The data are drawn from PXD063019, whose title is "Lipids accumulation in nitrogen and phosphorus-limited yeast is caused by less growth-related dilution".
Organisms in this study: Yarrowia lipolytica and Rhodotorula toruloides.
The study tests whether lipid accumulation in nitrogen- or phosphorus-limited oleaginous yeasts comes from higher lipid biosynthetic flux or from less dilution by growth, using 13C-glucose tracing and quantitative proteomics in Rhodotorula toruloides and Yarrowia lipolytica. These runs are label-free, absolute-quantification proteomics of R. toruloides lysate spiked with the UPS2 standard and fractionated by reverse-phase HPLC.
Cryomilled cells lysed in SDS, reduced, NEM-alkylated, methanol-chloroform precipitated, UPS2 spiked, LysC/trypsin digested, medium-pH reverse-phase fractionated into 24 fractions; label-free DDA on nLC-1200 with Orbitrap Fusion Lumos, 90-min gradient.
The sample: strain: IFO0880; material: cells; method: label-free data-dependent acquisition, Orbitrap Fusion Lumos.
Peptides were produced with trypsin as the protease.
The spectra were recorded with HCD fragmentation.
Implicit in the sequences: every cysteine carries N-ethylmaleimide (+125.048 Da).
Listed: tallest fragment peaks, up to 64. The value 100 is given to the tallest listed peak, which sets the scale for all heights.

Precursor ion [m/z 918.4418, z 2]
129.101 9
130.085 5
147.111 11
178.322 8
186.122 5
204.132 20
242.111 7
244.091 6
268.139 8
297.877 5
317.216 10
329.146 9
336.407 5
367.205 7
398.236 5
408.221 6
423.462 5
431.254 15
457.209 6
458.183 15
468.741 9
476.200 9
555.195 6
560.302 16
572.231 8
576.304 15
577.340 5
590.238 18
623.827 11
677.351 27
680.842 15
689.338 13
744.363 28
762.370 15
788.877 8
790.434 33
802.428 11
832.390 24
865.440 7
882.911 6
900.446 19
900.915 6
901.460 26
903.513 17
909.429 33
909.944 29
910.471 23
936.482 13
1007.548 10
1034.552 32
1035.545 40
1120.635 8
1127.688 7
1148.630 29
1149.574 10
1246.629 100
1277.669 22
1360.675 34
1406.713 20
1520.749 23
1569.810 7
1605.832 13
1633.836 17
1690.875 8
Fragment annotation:
y1 +K	147.11
y5	576.30
y6 +T	677.35
y7 +L	790.43
y8 +I	903.51
y9 +M	1034.55
y10 +D	1149.57
y11 +P	1246.63
y11^2+	623.83
y12 +N	1360.68
y12^2+	680.84
y14^2+ +SE	788.88
y15^2+ +S	832.39
y16^2+ +T	882.91
b5	476.20
b6 +N	590.24
y1-H2O	129.10
y1-NH3	130.09
b3-H2O	242.11
b4-H2O	329.15
b5-H2O	458.18
b6-H2O	572.23
precursor-H2O^2+	909.43
int. EN	244.09
int. PDMI	457.21
Call: ATSSENPDMILTASRDK 99%
PTMs: none | Elemental formula: C74H126N22O30S | Explained intensity: 47% | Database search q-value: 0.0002 | Specificity: one end was not made by the enzyme | Residues whose order the peaks leave open: S4-E5, A13-D16